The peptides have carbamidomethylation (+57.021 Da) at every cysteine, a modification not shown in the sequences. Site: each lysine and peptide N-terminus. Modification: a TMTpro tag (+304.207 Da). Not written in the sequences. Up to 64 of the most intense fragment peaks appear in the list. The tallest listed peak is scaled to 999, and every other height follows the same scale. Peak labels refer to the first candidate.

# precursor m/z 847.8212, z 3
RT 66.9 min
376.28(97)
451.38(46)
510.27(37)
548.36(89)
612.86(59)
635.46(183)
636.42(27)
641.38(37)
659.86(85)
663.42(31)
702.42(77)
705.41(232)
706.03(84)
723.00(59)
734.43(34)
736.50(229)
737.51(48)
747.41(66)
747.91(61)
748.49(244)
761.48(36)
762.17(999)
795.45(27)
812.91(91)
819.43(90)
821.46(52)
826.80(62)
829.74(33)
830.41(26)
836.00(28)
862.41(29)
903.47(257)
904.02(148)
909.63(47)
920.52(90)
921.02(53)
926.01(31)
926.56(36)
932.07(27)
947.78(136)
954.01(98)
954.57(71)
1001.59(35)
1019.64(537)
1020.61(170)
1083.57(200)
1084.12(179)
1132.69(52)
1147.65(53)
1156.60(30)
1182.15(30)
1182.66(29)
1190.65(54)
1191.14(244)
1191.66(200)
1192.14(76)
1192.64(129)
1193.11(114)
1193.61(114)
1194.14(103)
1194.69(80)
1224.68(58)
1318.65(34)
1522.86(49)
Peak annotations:
m/z 451.38: y1 +K
m/z 635.46: y3 +PS
m/z 736.50: y4 +T
m/z 1019.64: y7 +PAD
m/z 1132.69: y8 +I
m/z 920.52: y11(2+) +KFQ
m/z 1083.57: y15(2+)
m/z 376.28: b1 +A
m/z 702.42: b5
m/z 641.38: b7(2+) +KF
m/z 705.41: b8(2+) +Q
m/z 1522.86: b9 +I
m/z 762.17: b9(2+)
m/z 903.47: b12(2+) +PAD
m/z 954.01: b13(2+) +T
m/z 1001.59: y7-H2O
m/z 636.42: y3 isotope
m/z 737.51: y4 isotope
m/z 1020.61: y7 isotope
Peptide call: APGGDKFQIPADTPSK
Est. probability: 0.99
Mods: only the fixed ones
Elemental formula: C96[13C]21H188N22[15N]6O33
Precursor error: -0.1 ppm
Share of listed intensity explained: 50%
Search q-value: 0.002
Protein: Secreted subtilisin-like protease (KY5_1731, A0A291Q4X0)
Location: 400-415
Specificity: one end was not made by the enzyme

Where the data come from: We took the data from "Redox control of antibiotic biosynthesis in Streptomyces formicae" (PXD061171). This sample is of Streptomyces formicae origin. Experimental condition: material: whole-cell biomass; medium: SFM agar; time: 5 days growth. Proteins were proteolysed with trypsin. The spectra come from Orbitrap Eclipse, and fragmentation was by CID. Fragment m/z values are accurate only to about 0.5.